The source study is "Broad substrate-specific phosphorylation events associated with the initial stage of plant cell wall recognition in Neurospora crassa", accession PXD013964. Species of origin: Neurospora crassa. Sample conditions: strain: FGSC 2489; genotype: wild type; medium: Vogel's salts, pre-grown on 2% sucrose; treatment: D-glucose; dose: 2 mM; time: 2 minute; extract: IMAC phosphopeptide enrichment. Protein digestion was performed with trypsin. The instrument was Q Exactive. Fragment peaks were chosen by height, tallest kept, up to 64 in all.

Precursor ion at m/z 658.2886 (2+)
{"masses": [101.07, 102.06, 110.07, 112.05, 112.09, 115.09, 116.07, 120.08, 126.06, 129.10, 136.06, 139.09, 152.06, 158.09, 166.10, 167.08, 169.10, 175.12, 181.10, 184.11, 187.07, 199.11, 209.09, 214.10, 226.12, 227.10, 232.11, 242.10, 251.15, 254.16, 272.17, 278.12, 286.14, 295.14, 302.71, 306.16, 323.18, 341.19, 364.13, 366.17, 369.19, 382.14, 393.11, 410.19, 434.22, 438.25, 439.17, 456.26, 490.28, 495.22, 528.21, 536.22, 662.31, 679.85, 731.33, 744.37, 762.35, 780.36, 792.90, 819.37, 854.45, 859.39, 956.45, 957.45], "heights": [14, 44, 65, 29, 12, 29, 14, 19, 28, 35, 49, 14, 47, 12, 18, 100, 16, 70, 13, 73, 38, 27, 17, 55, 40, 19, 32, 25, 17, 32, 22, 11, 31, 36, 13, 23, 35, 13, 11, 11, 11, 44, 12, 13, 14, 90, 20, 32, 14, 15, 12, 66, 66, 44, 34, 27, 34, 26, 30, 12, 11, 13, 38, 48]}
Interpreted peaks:
102.06 a1
110.07 Imm-H
112.09 Imm-R-NH3
116.07 y1
187.07 b2
286.14 b3
341.19 y3-H3PO4
369.19 int(DPR)
382.14 y6-NH3 2+
410.19 y7-H3PO4 2+
438.25 y4-H3PO4
439.17 y3
495.22 int(LHED)
536.22 y4
762.35 b7-H2O
780.36 b7
819.37 y7-H3PO4
859.39 b8-H2O
Best hit: EGVLHEDPRS[Phospho]P 98%
Modified residues: phosphorylation on S10 | Chemical formula: C52H83N16O22P | Error: +1.6 ppm | Neutral mass: 1314.563 Da